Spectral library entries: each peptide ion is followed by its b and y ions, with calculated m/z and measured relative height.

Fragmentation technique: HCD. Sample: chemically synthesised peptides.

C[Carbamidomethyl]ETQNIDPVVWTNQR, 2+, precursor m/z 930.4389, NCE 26
175.12	87	y1
290.08	215	b2
391.13	125	b3
518.27	414	y4
519.19	83	b4
633.23	213	b5
704.35	771	y5
746.31	283	b6
803.42	318	y6
861.34	237	b7
999.54	999	y8
1114.56	779	y9
1156.53	119	b10
1227.65	101	y10
1341.69	263	y11

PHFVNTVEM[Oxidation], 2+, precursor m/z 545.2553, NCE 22
166.05	999	y1
235.12	114	b2
295.10	867	y2
348.68	25	b6++
382.19	76	b3
394.16	122	y3
398.21	39	b7++
462.73	96	b8++
481.26	175	b4
495.21	86	y4
595.30	138	b5
609.25	104	y5
696.35	271	b6
708.32	20	y6
795.41	975	b7
855.39	26	y7
924.46	913	b8

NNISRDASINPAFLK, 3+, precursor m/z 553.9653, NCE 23
147.11	31	y1
229.09	397	b2
260.20	25	y2
288.18	126	y5++
293.16	8	b5++
342.18	150	b3
345.20	136	y6++
350.67	25	b6++
386.19	66	b7++
401.74	88	y7++
407.27	22	y3
429.21	5	b4
429.71	95	b8++
445.26	23	y8++
478.30	16	y4
480.78	6	y9++
486.25	53	b9++
543.27	147	b10++
575.36	656	y5
591.80	10	b11++
616.34	37	y11++
627.32	12	b12++
659.86	956	y12++
689.40	639	y6
700.85	21	b13++
716.40	999	y13++
757.39	18	b14++
771.37	52	b7
773.42	152	y14++
802.48	115	y7
858.41	249	b8
889.51	97	y8
960.55	8	y9
971.49	84	b9
1075.58	7	y10
1085.53	30	b10

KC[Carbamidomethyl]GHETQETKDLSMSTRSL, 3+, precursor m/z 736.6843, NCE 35
110.07	267	immonium H
132.10	66	y1
219.13	45	y2
289.13	101	b2
357.16	45	b6++
375.24	43	y3
421.18	68	b7++
476.28	68	y4
483.21	217	b4
485.71	96	b8++
536.23	54	b9++
563.31	288	y5
569.30	122	y10++
600.28	81	b10++
612.26	138	b5
619.82	40	y11++
657.79	241	b11++
694.36	379	y6
713.30	126	b6
714.33	69	b12++
781.39	999	y7
823.37	47	b14++
841.36	86	b7
863.42	71	y15++
894.47	578	y8
960.46	117	y17++
970.40	127	b8
1009.50	683	y9
1040.48	124	y18++
1071.45	108	b9
1137.59	138	y10
1238.64	76	y11
1367.68	32	y12